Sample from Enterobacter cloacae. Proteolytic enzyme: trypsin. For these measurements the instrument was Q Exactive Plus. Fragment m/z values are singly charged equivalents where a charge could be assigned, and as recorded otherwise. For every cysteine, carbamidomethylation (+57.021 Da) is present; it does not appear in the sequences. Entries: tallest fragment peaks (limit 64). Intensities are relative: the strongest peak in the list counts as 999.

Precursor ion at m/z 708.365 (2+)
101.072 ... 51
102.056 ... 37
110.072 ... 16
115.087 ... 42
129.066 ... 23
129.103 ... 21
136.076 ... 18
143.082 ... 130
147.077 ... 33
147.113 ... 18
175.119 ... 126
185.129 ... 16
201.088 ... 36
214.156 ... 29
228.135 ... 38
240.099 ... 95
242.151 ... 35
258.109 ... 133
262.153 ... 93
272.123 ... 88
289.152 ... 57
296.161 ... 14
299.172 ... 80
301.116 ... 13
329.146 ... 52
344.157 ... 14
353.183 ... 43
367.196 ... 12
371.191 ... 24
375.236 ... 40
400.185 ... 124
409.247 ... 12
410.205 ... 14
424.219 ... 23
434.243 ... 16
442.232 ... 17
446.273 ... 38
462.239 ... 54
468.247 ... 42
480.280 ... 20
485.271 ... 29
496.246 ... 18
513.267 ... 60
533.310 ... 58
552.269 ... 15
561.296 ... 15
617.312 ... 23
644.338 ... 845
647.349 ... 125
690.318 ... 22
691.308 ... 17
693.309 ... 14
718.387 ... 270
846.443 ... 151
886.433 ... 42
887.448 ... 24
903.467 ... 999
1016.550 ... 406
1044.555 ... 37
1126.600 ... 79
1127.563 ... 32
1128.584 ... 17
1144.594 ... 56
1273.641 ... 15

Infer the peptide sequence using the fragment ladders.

The precursor's neutral mass is 1414.715 Da, given m/z 708.365 and charge 2+.

Beginning at water plus a proton (19.018), read the y ions from the C-terminus:
y1 175.119: +156.101 = R
y2 262.153: +87.034 = S
y3 375.236: +113.083 = L/I
y4 446.273: +71.037 = A
y5 533.310: +87.037 = S
y6 647.349: +114.039 = N
y7 718.387: +71.038 = A
y8 846.443: +128.056 = Q
y9 903.467: +57.024 = G
y10 1016.550: +113.083 = L/I
End of the y ladder to MH+: 399.17 = an unassigned stretch

Reading the b ions from the N-terminus, with a proton (1.007) as the start:
b2 143.082: +142.075 = possibly A + A
b3 272.123: +129.041 = E
b4 400.185: +128.062 = Q
b5 513.267: +113.082 = L/I

So far the sequence reads [142.075 Da]EQLGQANSALSR, with masses in place of the unread parts. Mass does not tell L from I, so L stands for either.

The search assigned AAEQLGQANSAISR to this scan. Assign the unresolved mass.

Gap 142.075 -> AA (142.074)
The whole peptide comes to 1414.716 Da, against 1414.715 measured.

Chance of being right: 99%
What each peak is:
mz,ion
101.072,Q immonium
102.056,E immonium
115.087,a2
143.082,b2
175.119,y1
185.129,internal-AI
201.088,internal-AE
214.156,internal-QL-CO
240.099,internal-EQ-H2O
242.151,internal-QL
258.109,internal-EQ
262.153,y2
272.123,b3
299.172,internal-QLG
329.146,internal-AEQ
344.157,internal-ANSA
353.183,internal-EQL-H2O
371.191,internal-EQL
375.236,y3
400.185,b4
442.232,internal-AEQL
446.273,y4
485.271,a5
496.246,b5-NH3
513.267,b5
533.310,y5
647.349,y6
718.387,y7
846.443,y8
886.433,y9-NH3
903.467,y9
1016.550,y10
1126.600,y11-H2O